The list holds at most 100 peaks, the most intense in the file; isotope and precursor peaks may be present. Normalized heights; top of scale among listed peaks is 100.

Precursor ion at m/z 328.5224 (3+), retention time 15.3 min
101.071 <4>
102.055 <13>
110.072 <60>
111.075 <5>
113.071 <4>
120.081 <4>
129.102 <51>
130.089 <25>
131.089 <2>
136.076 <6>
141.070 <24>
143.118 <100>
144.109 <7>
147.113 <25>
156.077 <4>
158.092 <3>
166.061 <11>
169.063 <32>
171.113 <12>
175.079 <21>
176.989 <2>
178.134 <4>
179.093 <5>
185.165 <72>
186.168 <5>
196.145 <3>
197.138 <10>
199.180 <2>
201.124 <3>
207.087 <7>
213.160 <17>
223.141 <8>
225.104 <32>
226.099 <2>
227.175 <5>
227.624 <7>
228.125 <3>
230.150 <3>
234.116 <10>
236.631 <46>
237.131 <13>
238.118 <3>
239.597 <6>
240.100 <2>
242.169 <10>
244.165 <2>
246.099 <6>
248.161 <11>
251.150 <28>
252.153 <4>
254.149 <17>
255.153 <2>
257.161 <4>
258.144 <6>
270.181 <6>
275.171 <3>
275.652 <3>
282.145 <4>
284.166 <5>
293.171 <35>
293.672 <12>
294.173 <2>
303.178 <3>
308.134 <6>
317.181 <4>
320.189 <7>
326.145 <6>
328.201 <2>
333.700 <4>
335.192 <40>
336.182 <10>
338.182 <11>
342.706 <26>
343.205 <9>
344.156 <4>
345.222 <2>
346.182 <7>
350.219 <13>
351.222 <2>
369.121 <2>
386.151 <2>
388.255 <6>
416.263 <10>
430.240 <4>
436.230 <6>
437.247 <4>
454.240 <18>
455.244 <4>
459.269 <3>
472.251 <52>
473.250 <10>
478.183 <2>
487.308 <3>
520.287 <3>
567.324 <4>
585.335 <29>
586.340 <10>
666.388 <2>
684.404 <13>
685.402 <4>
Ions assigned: 102.06 = a1, 110.07 = immonium H, 111.08 = immonium H isotope, 129.10 = y1-H2O, 130.09 = y1-NH3, 143.12 = internal-GI-CO, 147.11 = y1, 169.06 = b2-H2O, 171.11 = internal-GI, 185.17 = internal-IV-CO, 186.17 = internal-IV-CO isotope, 213.16 = internal-IV, 227.62 = y4-H2O++, 228.13 = y4-H2O++ isotope, 230.15 = y2-H2O, 236.63 = y4++, 237.13 = y4++ isotope, 248.16 = y2, 251.15 = internal-LH, 252.15 = internal-LH isotope, 270.18 = internal-GIV, 282.15 = b3-H2O, 284.17 = y5-H2O++, 293.17 = y5++, 293.67 = y5++ isotope, 294.17 = y5++ 2nd isotope, 308.13 = internal-HST-H2O, 317.18 = y3-H2O, 326.15 = internal-HST, 333.70 = y6-H2O++, 335.19 = y3, 338.18 = internal-LHS, 342.71 = y6++, 343.21 = y6++ isotope, 350.22 = internal-VLH, 351.22 = internal-VLH isotope, 454.24 = y4-H2O, 455.24 = y4-H2O isotope, 472.25 = y4, 473.25 = y4 isotope, 567.32 = y5-H2O, 585.34 = y5, 586.34 = y5 isotope, 666.39 = y6-H2O, 684.40 = y6, 685.40 = y6 isotope
Peptide call: EGIVLHSTK
Match confidence: 0.99
PTMs: none
Chemical formula: C43H74N12O14
Calculated mass: 982.5447 Da
Matched intensity: 73%
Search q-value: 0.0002
Protein match: Bifunctional UDP-N-acetylglucosamine 2-epimerase/N-acetylmannosamine kinase (GNE, Q9Y223)
Protein positions: 482-490
Neutral mass: 982.545 Da

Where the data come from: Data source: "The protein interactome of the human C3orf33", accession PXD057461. The sample was obtained from Homo sapiens. Recorded for this sample: strain: U2OS; material: cells; genotype: stable expression of 3xFlag-tagged C3orf33; treatment: anti-Flag affinity purification; medium: DMEM high glucose with 10% FBS; extract: anti-Flag bead eluate (3xFlag peptide competition). The protease here was trypsin. Spectra from Q Exactive.